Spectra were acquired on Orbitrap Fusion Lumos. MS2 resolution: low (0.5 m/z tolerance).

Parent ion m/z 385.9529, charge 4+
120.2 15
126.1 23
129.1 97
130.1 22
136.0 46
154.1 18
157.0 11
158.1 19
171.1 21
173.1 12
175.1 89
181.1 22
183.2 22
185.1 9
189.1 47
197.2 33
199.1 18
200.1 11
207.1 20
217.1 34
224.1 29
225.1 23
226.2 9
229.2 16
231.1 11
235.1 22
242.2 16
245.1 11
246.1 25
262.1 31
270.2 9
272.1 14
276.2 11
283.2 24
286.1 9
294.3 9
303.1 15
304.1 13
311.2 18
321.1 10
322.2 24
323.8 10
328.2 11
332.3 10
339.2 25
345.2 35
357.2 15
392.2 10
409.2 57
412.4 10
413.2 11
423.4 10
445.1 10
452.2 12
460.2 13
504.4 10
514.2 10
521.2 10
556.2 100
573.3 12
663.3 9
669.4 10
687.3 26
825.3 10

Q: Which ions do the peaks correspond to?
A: 175.1 -> y1+; 409.2 -> y3+; 262.1 -> y2+; 224.1 -> b2-H2O+; 339.2 -> b3+; 322.2 -> b3-NH3+; 158.1 -> y1-NH3+; 311.2 -> a3+; 242.2 -> b2+; 452.2 -> b4+

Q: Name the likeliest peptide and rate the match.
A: KIPLNSHNLDM[+15.9949]SR
Reliability: 0.99
Other contenders: nothing close

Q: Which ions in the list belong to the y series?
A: y1, y2 and y3.

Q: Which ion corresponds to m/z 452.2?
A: m/z: 452.2 | Ion: b4+ | Description: the first 4 residues (KIPL), charge 1+

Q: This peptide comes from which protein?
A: Ermin (Ermn, Q5RJL0), residues 116 to 128.